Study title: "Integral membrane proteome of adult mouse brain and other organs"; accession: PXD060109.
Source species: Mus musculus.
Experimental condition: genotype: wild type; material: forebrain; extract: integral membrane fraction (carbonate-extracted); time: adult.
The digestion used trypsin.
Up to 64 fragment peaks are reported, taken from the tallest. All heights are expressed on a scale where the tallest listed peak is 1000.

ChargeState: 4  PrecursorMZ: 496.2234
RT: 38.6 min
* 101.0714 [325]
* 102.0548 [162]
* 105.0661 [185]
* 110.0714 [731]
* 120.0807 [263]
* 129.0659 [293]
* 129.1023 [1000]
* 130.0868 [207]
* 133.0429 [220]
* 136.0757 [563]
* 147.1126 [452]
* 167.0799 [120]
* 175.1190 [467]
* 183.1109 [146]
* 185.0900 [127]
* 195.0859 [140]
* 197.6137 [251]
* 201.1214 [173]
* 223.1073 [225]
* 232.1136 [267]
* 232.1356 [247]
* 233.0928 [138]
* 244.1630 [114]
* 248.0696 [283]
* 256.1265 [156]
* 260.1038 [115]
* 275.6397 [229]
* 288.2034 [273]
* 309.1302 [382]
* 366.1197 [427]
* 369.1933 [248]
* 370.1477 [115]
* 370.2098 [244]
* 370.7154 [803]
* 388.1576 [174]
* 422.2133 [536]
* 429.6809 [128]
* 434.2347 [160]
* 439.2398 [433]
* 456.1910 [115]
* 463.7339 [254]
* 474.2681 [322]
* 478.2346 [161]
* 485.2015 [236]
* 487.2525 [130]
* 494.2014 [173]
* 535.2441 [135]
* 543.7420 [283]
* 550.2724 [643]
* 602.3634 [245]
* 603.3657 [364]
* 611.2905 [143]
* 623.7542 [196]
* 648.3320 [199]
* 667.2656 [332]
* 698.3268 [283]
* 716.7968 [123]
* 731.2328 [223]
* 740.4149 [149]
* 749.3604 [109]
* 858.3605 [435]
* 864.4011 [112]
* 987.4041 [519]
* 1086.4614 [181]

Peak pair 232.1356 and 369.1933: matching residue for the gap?
Subtraction gives 137.0577, which matches the residue mass of histidine (H) (137.0589).

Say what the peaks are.
Imm-H 110.0714, b5 550.2724, b4 422.2133, y8 987.4041, y1 175.1190, y7 858.3605, b3 309.1302, y11²⁺ 667.2656, Imm-Q 101.0714, y6 698.3268, y9²⁺ 543.7420, y3 369.1933, y2 232.1356, y8-H2O²⁺ 485.2015, b5²⁺ 275.6397, Imm-C(cam) 133.0429, y10²⁺ 623.7542, y9 1086.4614, y8²⁺ 494.2014, Imm-E 102.0548, y5 611.2905, b2 195.0859, y7²⁺ 429.6809, y12²⁺ 716.7968

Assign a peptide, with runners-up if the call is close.
HGNIQVSC[+57.0215]VEC[+57.0215]SNQHGR 99%

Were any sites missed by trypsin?
None were missed.

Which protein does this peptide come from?
DmX-like protein 2 (Dmxl2, Q8BPN8), residues 55 to 71.

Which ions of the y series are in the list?
y1, y2, y3, y5, y6, y7, y8, y9, y10, y11 and y12.